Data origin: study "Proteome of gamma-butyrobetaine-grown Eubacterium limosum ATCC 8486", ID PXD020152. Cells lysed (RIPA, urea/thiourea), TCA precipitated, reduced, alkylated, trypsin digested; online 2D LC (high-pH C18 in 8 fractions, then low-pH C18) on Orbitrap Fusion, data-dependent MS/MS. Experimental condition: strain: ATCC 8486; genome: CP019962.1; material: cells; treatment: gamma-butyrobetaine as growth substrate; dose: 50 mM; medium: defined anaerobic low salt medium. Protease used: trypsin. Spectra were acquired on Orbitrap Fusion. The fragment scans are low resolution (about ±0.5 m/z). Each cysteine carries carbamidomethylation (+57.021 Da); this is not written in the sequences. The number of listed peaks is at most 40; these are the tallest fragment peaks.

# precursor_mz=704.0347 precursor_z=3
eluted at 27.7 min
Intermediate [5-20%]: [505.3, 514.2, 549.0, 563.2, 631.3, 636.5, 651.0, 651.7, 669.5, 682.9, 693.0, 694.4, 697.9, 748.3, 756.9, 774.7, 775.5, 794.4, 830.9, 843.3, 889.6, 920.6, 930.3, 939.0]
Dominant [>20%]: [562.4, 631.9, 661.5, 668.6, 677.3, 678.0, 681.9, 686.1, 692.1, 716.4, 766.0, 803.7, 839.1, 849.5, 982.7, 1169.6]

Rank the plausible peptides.
LATLYGHM[Oxidation]SSIATSVGATVSK
Confidence: near certain, 99%
Close rivals: none found

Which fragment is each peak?
766.0 [b15-H2O 2+ or y16-H2O 2+]; 562.4 [y6 or b5]; 681.9 [b13 2+]; 849.5 [y9]; 803.7 [b16 2+]; 716.4 [b14-H2O 2+]; 661.5 [y7]; 982.7 [b20 2+]; 839.1 [b17 2+]; 920.6 [y10]; 505.3 [y5]; 794.4 [b16-H2O 2+]; 889.6 [b18 2+]; 930.3 [b19-H2O 2+]; 631.3 [b12 2+]; 939.0 [b19 2+]